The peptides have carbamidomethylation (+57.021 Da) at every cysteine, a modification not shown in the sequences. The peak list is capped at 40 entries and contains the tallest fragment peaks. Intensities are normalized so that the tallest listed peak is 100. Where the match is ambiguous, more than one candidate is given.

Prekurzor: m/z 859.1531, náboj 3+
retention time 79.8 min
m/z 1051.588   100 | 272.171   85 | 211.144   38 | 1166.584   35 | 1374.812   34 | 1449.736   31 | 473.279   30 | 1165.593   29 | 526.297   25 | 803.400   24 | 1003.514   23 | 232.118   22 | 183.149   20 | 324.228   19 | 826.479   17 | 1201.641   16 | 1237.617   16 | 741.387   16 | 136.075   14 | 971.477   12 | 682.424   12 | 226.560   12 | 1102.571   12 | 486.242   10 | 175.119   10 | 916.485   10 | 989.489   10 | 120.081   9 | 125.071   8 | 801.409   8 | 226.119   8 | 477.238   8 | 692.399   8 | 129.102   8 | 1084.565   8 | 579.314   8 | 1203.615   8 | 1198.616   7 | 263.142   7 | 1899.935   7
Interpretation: STAKEGQVSTIVPLLPQGSPITVPR
Confidence in the match: 0.90
PTMs: none; Chemical formula: C114H195N31O36; Explained intensity: 57%; From protein: Acetyl-CoA hydrolase (Ferpe_0634, H9UB70); Taxon: Fervidobacterium pennivorans
Interpreted peaks:
| m/z | ion |
|---|---|
| 1051.588 | y10 |
| 272.171 | y2 |
| 211.144 | PL internal |
| 1374.812 | y13 |
| 526.297 | y10^2+ |
| 183.149 | PL-CO internal |
| 324.228 | PLL internal |
| 826.479 | y8 |
| 1201.641 | b12 |
| 971.477 | b10-H2O |
| 682.424 | y6 |
| 1102.571 | b11 |
| 486.242 | b10-H2O^2+ |
| 175.119 | y1 |
| 989.489 | b10 |
| 801.409 | b8 |
| 226.119 | PQ internal |
| 1084.565 | b11-H2O |
Likely co-fragmented peptide: FGLYAYSIGGNELASR (2+), giving y8 803.400, y9 916.485, y10 1003.514, y11 1166.584, y12 1237.617

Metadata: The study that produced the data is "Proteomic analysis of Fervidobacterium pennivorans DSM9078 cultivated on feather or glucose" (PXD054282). Taxon: Fervidobacterium pennivorans DSM 9078. Digestion: trypsin. Acquired on Orbitrap Exploris 480.